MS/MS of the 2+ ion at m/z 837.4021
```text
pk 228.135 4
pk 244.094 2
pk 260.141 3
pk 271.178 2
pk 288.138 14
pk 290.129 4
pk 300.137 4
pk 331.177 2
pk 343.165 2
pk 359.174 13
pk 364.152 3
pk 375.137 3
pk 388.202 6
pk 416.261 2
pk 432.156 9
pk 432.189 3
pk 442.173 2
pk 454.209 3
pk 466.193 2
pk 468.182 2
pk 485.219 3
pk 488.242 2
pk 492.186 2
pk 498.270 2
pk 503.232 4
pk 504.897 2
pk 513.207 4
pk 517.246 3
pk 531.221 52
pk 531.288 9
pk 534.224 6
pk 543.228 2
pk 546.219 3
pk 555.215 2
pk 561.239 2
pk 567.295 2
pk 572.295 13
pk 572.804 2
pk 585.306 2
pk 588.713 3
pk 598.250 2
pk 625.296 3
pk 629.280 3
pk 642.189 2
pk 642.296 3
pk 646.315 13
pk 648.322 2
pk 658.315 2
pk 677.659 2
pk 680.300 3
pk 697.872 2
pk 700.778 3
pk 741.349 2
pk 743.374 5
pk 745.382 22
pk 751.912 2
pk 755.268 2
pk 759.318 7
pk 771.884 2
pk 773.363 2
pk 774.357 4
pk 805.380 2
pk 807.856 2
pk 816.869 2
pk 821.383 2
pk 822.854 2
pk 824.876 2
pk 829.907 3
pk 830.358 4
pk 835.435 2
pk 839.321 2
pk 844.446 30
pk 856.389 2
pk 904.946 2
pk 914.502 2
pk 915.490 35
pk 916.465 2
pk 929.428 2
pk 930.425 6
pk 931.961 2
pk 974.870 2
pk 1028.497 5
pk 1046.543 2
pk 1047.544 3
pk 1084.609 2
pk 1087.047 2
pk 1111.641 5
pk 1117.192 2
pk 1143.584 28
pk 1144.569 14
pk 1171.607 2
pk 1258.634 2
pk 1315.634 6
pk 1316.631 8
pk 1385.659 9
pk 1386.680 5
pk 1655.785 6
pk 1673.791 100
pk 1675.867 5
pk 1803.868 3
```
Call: MGVAGDPMAVVDDQLR
Posterior probability: 99%
Other possibilities: nothing close
Theoretical neutral mass: 1672.7913 Da
Precursor mass error: -1.0 ppm
Explained intensity: 68%
Cleavages seen: 13 of 15
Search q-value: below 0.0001
Organism: Caulobacter vibrioides
Neutral mass: 1672.790 Da
Assigned peaks: 228.14 [int(GVA)], 244.09 [int(DQ)], 260.14 [a3], 271.18 [y2-NH3], 288.14 [b3], 300.14 [int(PMA)], 359.17 [b4], 416.26 [y3], 503.23 [a6], 513.21 [b6-H2O], 531.22 [b6], 531.29 [y4], 572.30 [y10^2+], 629.28 [y5-NH3], 646.32 [y5], 658.32 [y12^2+], 743.37 [y14^2+], 745.38 [y6], 759.32 [b8], 771.88 [y15^2+], 830.36 [b9], 844.45 [y7], 915.49 [y8], 929.43 [b10], 1028.50 [b11], 1046.54 [y9], 1047.54 [y9 isotope], 1143.58 [y10], 1258.63 [y11], 1315.63 [y12], 1316.63 [y12 isotope], 1386.68 [y13], 1673.79 [prec]

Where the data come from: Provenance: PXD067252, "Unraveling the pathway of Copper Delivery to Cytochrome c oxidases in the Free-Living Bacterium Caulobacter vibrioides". Organism of origin: Caulobacter vibrioides NA1000. Experimental condition: strain: NA1000; material: whole cells. Cleaved with trypsin. The instrument in this experiment was timsTOF Pro.